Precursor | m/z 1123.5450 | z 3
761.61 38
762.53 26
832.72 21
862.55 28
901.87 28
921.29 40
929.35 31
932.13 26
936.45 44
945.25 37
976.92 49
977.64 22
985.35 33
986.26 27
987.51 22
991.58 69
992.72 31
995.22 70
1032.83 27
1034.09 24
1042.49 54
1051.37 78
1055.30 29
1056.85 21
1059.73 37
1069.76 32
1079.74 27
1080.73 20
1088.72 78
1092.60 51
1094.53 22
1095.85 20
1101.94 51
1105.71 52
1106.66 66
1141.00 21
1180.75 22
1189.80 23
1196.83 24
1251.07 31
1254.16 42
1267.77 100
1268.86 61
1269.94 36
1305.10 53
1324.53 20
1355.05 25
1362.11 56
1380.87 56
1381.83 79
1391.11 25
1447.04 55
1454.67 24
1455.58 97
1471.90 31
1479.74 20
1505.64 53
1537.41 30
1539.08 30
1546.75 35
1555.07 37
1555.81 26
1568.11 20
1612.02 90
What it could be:
  IN(deam)NPTHQLFQFSASDTSVIFEETDGETVLK [30%]
  INN(deam)PTHQLFQFSASDTSVIFEETDGETVLK [25%]
  INNPTHQ(deam)LFQFSASDTSVIFEETDGETVLK [15%]
  INNPTHQLFQ(deam)FSASDTSVIFEETDGETVLK [15%]
The fragments leave the site open.
Protein: Signal transduction protein TRAP (traP, Q7A2Q4)
Position in protein: 19-48
Explained peaks (first sequence):
* 761.61 = y_7
* 862.55 = y_8
* 991.58 = y_9
* 992.72 = y_9 isotope
* 995.22 = b_18²⁺
* 1180.75 = b_21-H2O²⁺
* 1189.80 = b_21²⁺
* 1254.16 = b_22²⁺
* 1267.77 = y_11
* 1268.86 = y_11 isotope
* 1305.10 = b_23²⁺
* 1362.11 = b_24²⁺
* 1380.87 = y_12
* 1391.11 = b_25²⁺
* 1455.58 = b_26²⁺
* 1479.74 = y_13
* 1612.02 = b_29²⁺

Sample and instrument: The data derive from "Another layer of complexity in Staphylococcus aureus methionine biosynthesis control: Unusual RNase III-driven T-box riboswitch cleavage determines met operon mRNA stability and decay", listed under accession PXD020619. The sample is from Staphylococcus aureus subsp. aureus str. Newman. Sample conditions: strain: Newman; material: cells; medium: chemically defined medium without methionine; treatment: methionine addition after methionine deprivation; dose: 10 mM methionine; time: 60 min after methionine addition; method: Orbitrap Elite, label-free. Cleaved with trypsin. Fragmentation | CID. Expect fragment mass errors of up to 0.5 m/z.